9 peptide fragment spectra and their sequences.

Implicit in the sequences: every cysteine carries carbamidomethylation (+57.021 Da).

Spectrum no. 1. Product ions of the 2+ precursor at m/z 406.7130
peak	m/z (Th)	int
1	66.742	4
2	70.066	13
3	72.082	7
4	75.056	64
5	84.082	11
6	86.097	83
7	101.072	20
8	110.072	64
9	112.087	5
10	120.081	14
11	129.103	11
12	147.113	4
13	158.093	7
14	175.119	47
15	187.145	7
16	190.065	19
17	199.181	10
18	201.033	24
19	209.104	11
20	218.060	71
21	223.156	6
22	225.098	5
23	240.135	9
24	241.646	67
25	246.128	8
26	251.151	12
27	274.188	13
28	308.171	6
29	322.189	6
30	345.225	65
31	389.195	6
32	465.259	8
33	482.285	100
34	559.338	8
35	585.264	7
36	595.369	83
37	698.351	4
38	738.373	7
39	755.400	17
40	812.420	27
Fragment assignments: y1 +R (175.12), y2 +V (274.19), y3 +A (345.23), y4 +H (482.29), y4(2+) (241.65), y5 +L (595.37), y6 +C (755.40), b2 +GC (218.06), y1-17 (158.09), y4-17 (465.26), y6-17 (738.37), a2 (190.07), parent (812.42), internal HA (209.10), internal LH-28 (223.16), internal LH (251.15), internal HAV (308.17), internal LHA (322.19), imm. V (72.08), imm. L/I (86.10), imm. H (110.07), imm. R-17 (112.09)
Candidate: GCLHAVR
ID confidence: almost certain
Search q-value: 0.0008; Species: Streptomyces rimosus; Residues the ladder does not order: none

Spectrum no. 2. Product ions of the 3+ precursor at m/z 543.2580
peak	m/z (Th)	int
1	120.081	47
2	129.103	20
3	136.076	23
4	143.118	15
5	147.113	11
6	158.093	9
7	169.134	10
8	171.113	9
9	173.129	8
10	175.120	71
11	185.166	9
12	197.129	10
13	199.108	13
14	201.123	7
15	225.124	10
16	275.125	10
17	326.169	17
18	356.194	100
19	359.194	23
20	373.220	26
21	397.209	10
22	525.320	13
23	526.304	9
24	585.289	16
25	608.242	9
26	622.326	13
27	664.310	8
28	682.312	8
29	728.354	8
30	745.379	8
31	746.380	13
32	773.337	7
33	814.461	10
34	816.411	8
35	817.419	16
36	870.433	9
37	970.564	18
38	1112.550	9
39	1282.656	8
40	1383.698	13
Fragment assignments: y1 +K (147.11), y3 +PD (359.19), y5 +PE (585.29), b7 (682.31), y1-18 (129.10), b2-18 (197.13), b7-18 (664.31), imm. F (120.08)
Candidate: LTHDGSAVDFPEPDK
ID confidence: highly likely
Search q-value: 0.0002; Species: Streptomyces rimosus; Residues the ladder does not order: L1-A7, V8-F10, P11-E12, P13-D14

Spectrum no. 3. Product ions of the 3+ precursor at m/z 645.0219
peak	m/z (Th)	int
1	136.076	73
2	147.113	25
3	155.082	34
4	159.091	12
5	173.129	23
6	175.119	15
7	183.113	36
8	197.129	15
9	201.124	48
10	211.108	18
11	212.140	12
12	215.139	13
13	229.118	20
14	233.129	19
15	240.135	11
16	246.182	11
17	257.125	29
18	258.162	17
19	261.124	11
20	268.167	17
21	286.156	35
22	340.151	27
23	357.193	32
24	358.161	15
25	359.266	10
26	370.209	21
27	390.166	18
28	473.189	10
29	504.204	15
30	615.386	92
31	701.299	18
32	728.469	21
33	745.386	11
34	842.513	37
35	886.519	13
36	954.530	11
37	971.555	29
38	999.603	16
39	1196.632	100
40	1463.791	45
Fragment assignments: y1 +K (147.11), y11 (1196.63), y14 +PGI (1463.79), b2 +VW (286.16), b3 +A (357.19), y2-17 (201.12), a2 (258.16), internal LPG (268.17), imm. W (159.09)
Candidate: VWALPGIPEVRPGDDLAK
ID confidence: highly likely
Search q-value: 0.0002; Species: Streptomyces rimosus; Residues the ladder does not order: V1-W2, P5-I7, P8-A17

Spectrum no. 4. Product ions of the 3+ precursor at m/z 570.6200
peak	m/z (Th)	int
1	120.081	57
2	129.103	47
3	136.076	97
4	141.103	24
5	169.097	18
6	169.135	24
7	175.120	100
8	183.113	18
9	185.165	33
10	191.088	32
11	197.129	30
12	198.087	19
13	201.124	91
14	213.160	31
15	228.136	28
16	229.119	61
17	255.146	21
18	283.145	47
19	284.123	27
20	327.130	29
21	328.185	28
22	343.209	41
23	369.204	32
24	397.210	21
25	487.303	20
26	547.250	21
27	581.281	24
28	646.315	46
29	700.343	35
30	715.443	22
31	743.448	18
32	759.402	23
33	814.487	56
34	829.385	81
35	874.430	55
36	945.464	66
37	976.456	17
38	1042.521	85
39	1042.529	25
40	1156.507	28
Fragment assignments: y1 +R (175.12), y3 +HG (369.20), y5 +PD (581.28), y11 (1156.51), b2 +DI (229.12), b3 +V (328.19), a2 (201.12), internal NPD (327.13)
Candidate: DIVILTSDTGNPDHGR
ID confidence: highly likely
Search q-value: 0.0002; Species: Streptomyces rimosus; Residues the ladder does not order: D1-I2, T6-N11, P12-D13, H14-G15

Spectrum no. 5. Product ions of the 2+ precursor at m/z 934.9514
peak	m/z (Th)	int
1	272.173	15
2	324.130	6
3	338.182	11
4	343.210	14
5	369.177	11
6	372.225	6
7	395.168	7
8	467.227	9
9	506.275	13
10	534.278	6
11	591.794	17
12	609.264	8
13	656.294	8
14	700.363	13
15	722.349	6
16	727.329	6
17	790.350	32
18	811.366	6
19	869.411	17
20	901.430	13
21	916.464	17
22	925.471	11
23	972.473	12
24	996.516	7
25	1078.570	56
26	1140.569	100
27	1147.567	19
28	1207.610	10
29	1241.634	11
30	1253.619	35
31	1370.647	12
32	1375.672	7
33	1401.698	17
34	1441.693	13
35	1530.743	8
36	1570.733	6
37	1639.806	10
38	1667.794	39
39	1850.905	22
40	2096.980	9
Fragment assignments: y9 (1147.57), y11 +DL (1375.67), b3 +DAH (324.13), b4 +A (395.17), b6 +VD (609.26), b7 +L (722.35)
Candidate: DAHAVDLPTYAFQHQR
ID confidence: highly likely
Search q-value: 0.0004; Species: Streptomyces rimosus; Residues the ladder does not order: D1-H3, P8-R16

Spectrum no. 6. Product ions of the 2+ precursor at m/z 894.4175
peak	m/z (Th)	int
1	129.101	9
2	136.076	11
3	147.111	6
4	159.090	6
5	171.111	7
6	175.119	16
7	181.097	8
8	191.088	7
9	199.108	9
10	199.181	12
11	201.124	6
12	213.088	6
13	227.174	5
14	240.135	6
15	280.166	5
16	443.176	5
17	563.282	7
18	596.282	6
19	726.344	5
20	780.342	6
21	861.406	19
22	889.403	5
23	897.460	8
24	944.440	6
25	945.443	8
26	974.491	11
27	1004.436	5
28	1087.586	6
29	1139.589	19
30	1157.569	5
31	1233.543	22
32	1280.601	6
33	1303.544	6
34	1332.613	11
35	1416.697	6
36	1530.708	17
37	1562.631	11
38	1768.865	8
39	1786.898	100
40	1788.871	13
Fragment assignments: y1 +R (175.12), y8 (861.41), y9 +L (974.49), y10 +L (1087.59)
Candidate: EEPDTELLGSLDEQGR
ID confidence: highly likely
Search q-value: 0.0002; Species: Streptomyces rimosus; Residues the ladder does not order: E1-E6, G9-G15

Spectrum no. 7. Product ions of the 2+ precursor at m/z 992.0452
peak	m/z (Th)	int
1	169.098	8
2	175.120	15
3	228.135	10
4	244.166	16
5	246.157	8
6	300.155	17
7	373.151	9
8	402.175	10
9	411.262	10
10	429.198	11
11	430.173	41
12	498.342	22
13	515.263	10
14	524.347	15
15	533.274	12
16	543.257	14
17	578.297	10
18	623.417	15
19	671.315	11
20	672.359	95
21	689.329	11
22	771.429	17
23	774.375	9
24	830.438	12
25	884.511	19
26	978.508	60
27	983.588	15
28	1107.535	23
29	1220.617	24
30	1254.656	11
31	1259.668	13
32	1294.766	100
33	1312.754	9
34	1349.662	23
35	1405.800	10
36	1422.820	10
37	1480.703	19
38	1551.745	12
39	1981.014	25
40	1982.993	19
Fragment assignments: y2 +PK (244.17), y6 (672.36), y7 +V (771.43), y8 +L (884.51), y9 +V (983.59), y12 +PTL (1294.77), y13 +Q (1422.82), b7 (689.33), y13-17 (1405.80), b4-18 (373.15), b5-18 (430.17), b6-18 (543.26), b7-18 (671.32), internal GGL (228.14), internal PTT (300.16), internal PTLV (411.26), internal PTTE (429.20), internal PTLVL (524.35), internal PTLVLV (623.42)
Candidate: EGFGGLQPTLVLVPTTEPK
ID confidence: highly likely
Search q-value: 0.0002; Species: Streptomyces rimosus; Residues the ladder does not order: E1-L6, P8-L10, P14-E17, P18-K19

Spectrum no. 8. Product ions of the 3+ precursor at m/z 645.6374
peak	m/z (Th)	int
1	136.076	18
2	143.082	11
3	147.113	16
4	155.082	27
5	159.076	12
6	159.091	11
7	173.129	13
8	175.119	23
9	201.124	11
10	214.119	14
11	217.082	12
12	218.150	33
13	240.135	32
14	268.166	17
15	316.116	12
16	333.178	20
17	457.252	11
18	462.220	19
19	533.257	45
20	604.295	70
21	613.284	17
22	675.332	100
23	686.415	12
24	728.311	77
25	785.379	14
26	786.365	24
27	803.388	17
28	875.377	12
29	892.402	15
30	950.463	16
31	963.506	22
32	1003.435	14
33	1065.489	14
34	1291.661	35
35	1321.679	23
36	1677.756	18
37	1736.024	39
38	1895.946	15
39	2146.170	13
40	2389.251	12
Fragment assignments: y1 +K (147.11), y2 +A (218.15), y3 +D (333.18), y4 +E (462.22), y5 +A (533.26), y6 +A (604.30), y7 +A (675.33), y8 +Q (803.39), y9 +F (950.46), y10 +D (1065.49), y16 (1677.76), b2 +AS (159.08), y2-17 (201.12), y8-18 (785.38), y8-17 (786.37), b3-18 (240.14), internal AA (143.08), internal PG (155.08), internal AAA (214.12), internal SE (217.08), internal PGL (268.17), internal AED (316.12), internal PGLSEE (613.28)
Candidate: ASVPGLSEEDFQAAAEDAK
ID confidence: almost certain
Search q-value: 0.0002; Species: Streptomyces rimosus; Residues the ladder does not order: A1-S2, P4-E9

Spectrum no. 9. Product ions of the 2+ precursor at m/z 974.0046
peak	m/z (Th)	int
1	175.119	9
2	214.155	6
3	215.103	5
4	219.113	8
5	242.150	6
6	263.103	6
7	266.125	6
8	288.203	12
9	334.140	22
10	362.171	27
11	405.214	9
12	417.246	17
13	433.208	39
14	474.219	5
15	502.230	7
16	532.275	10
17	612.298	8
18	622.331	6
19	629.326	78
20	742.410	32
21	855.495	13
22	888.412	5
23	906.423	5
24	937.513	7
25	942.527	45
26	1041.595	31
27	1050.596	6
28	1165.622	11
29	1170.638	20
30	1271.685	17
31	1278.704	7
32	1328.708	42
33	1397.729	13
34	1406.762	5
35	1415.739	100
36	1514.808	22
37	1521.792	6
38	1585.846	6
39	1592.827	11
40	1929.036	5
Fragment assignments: y1 +R (175.12), y2 +L (288.20), y3 +E (417.25), y5 +PD (629.33), y6 +I (742.41), y7 +I (855.50), y8 +S (942.53), y9 +V (1041.60), y10 +E (1170.64), y11 +T (1271.69), y12 +G (1328.71), y14 +VS (1514.81), y15 +A (1585.85), b2 +VD (215.10), b3 +F (362.17), b4 +A (433.21), b5 +V (532.28), b9 (906.42), b14 (1415.74), y5-17 (612.30), b9-18 (888.41), b14-18 (1397.73), a4 (405.21), internal FA (219.11), internal DF (263.10), internal DFA (334.14)
Candidate: VDFAVSGTEVSIIPDELR
ID confidence: almost certain
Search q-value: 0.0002; Species: Streptomyces rimosus; Residues the ladder does not order: V1-D2

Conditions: The material is from Streptomyces rimosus subsp. rimosus. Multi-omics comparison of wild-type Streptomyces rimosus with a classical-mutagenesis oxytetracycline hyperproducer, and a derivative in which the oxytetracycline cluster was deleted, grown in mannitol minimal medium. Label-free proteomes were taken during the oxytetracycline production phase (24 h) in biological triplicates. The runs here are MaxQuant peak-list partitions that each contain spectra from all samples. Proteolytic enzyme: trypsin. Instrument | Q Exactive HF. Charge deconvolution was applied to those fragments whose charge was readable.